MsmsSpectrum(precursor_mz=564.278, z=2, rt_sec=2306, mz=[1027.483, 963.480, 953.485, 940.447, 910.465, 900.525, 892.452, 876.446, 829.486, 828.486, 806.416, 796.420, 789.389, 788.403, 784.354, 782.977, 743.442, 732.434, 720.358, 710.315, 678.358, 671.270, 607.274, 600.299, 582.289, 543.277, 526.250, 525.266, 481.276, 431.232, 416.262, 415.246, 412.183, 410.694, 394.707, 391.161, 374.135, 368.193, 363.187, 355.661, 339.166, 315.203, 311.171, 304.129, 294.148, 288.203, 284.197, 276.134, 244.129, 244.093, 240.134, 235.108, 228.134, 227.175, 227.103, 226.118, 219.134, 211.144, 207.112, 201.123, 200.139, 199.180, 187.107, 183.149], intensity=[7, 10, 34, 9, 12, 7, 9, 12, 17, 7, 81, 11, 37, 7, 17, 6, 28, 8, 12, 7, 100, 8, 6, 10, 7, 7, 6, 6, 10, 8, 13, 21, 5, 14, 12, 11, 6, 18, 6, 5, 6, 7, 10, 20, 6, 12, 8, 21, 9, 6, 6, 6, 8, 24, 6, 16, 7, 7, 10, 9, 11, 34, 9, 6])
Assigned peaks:
288.203	y2
294.148	a3
304.129	b3-H2O
391.161	internal-FQD
394.707	y6-H2O++
416.262	y3
678.358	y5
788.403	y6-H2O
789.389	y6-NH3
806.416	y6
953.485	y7
Plausible peptides:
1) SSFQDFQLR [0.99]
PTMs: none; Chemical formula: C50H74N14O16; Theoretical neutral mass: 1126.5407 Da; Share of listed intensity explained: 38%; Bond coverage: 5 of 8; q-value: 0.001; Source protein: DNA primase (dnaG, Q8KC38); Position in protein: 359-367

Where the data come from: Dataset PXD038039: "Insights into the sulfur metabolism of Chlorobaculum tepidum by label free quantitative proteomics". Origin (species): Chlorobaculum tepidum TLS. Conditions of this sample: material: extracellular sulfur globules; time: 40 hours post incubation. For digestion, trypsin was used. The data were collected using HCD fragmentation.